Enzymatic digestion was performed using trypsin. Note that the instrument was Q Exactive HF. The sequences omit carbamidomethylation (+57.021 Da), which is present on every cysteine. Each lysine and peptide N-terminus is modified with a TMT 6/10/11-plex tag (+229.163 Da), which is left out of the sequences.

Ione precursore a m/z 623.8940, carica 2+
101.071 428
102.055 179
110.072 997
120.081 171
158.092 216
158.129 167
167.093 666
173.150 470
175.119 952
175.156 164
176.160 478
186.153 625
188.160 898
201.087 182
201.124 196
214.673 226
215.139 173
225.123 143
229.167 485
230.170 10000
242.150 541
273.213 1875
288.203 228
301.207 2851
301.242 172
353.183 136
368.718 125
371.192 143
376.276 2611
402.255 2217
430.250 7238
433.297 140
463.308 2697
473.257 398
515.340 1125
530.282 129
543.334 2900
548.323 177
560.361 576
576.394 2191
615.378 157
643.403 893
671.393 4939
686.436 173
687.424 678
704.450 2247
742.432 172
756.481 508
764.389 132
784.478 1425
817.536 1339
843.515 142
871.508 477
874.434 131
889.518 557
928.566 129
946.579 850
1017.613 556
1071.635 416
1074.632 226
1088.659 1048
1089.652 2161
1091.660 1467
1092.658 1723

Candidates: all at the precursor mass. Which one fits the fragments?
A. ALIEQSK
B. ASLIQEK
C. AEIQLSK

AEIQLSK, option C. Count of matched b and y ions: 6 for A, 4 for B and 12 for C.

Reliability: almost certain
Peak annotations:
y1: 376.276
y2: 463.308
y3: 576.394
y4: 704.450
y5: 817.536
y6: 946.579
b1: 301.207
b2: 430.250
b3: 543.334
b4: 671.393
b5: 784.478
b6: 871.508
y4-H2O: 686.436
y4-NH3: 687.424
y6-H2O: 928.566
a1: 273.213
a2: 402.255
a3: 515.340
a5: 756.481
a6: 843.515
p-NH3 2+: 615.378
internal-LS: 201.124
internal-IQ: 242.150
internal-EIQ-H2O: 353.183
internal-EIQ: 371.192
imm(Q): 101.071
imm(E): 102.055
whole tag: 230.170